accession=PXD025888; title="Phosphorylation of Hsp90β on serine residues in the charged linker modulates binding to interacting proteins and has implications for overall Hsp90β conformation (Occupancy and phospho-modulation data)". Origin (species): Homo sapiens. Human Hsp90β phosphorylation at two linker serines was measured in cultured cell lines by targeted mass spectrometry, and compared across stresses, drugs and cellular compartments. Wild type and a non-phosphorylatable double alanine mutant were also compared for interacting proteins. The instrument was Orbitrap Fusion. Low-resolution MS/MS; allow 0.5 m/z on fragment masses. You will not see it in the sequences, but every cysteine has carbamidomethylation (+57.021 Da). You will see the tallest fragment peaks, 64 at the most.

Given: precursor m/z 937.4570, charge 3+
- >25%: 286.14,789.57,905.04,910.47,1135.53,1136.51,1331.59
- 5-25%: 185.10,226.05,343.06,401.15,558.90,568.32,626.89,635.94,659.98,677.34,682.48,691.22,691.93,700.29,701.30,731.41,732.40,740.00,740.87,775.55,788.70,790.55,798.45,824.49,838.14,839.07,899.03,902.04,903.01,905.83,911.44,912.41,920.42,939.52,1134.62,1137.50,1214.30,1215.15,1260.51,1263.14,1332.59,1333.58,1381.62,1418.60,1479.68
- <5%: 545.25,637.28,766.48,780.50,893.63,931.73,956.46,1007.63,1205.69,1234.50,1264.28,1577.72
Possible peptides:
1) R(+10.01)R(+10.01)VS(+79.97)EVEEEK(+8.01)EPVPQPLPSDDTR(+10.01) | secure, 99%
Molecular formula: C89[13C]24H187N20[15N]14O45P | Calculated monoisotopic mass: 2809.3517 Da | Intensity explained: 63% | Bonds covered: 9 of 22 | Species: Homo sapiens | Observed mass: 2809.349 Da
Annotation:
- y1, 185.10
- y2, 286.14
- y3, 401.15
- y10++, 568.32
- b10-H3PO4++, 626.89
- b11-H3PO4++, 691.22
- y6, 700.29
- y6 iso1, 701.30
- b12-H3PO4++, 740.00
- b13-H3PO4++, 789.57
- b14-H3PO4++ or b13++, 838.14
- b15-H3PO4++, 902.04
- parent-H3PO4+++, 905.04
- y8, 910.47
- y8 iso1, 911.44
- b7, 956.46
- y10, 1135.53
- y10 iso1, 1136.51
- b20++, 1205.69
- b21-H3PO4++, 1214.30
- y11, 1234.50
- b21++, 1263.14
- y12, 1331.59
- b11-H3PO4, 1381.62
- b11, 1479.68
- b13-H3PO4, 1577.72